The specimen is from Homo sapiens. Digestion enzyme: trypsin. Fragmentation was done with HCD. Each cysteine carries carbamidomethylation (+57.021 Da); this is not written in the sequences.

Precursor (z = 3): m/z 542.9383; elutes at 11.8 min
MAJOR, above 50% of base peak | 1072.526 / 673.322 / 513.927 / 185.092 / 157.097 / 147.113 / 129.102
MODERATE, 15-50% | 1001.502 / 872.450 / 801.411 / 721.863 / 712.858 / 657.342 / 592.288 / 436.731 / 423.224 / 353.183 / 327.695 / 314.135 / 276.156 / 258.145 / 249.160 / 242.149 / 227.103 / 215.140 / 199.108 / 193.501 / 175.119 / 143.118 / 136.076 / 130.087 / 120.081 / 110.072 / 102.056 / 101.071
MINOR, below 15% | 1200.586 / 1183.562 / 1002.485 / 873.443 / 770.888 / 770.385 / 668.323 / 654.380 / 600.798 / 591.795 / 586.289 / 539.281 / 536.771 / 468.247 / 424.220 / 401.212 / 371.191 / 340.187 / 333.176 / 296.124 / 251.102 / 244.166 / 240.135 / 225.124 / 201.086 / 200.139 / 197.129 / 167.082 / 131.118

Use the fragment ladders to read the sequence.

At charge 3+, a precursor m/z of 542.9383 gives a neutral mass of 1625.793 Da.

The y ions, taken from the C-terminus, build up from water plus a proton (19.018):
y1 147.113: +128.095 = K
y2 276.156: +129.043 = E
y3 423.224: +147.068 = F
y4 586.289: +163.065 = Y
y5 673.322: +87.033 = S
y6 801.411: +128.089 = K
y7 872.450: +71.039 = A
y8 1001.502: +129.052 = E
y9 1072.526: +71.024 = A
y10 1200.586: +128.060 = Q
From the last y ion up to MH+: 426.21 = an unread stretch

We read the b series from the N-terminus, starting from a proton (1.007):
b2 185.092: +184.085 = possibly P + S (order not shown)
b3 314.135: +129.043 = E

Between the cleavages of b 314.135 and y 1200.586, by the precursor mass: 113.09 = L/I

These steps get as far as [184.085]ELQAEAKSYFEK, leaving the gaps open. Each L may be isoleucine.

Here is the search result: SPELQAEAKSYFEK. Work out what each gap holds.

184.085: SP, 184.085 by calculation
Peptide mass: 1625.794 Da (calculated).

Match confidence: 99%
Ion assignments:
* 101.07 = imm. Q
* 102.06 = imm. E
* 120.08 = imm. F
* 129.10 = y1-H2O
* 130.09 = y1-NH3
* 136.08 = imm. Y
* 147.11 = y1
* 157.10 = a2
* 167.08 = b2-H2O
* 185.09 = b2
* 199.11 = internal-PE-CO
* 200.14 = internal-AK
* 201.09 = internal-AE
* 227.10 = internal-PE
* 242.15 = internal-LQ
* 251.10 = internal-SY
* 258.15 = y2-H2O
* 276.16 = y2
* 296.12 = b3-H2O
* 314.14 = b3
* 340.19 = internal-PEL
* 353.18 = internal-ELQ-H2O
* 371.19 = internal-ELQ
* 401.21 = y6++
* 423.22 = y3
* 436.73 = y7++
* 468.25 = internal-PELQ
* 513.93 = y13+++
* 536.77 = y9++
* 539.28 = internal-PELQA
* 586.29 = y4
* 591.80 = y10-H2O++
* 592.29 = y10-NH3++
* 600.80 = y10++
* 657.34 = y11++
* 668.32 = internal-PELQAE
* 673.32 = y5
* 712.86 = y12-H2O++
* 721.86 = y12++
* 770.39 = y13++
* 770.89 = y13++ isotope
* 801.41 = y6
* 872.45 = y7
* 1001.50 = y8
* 1072.53 = y9
* 1183.56 = y10-NH3
* 1200.59 = y10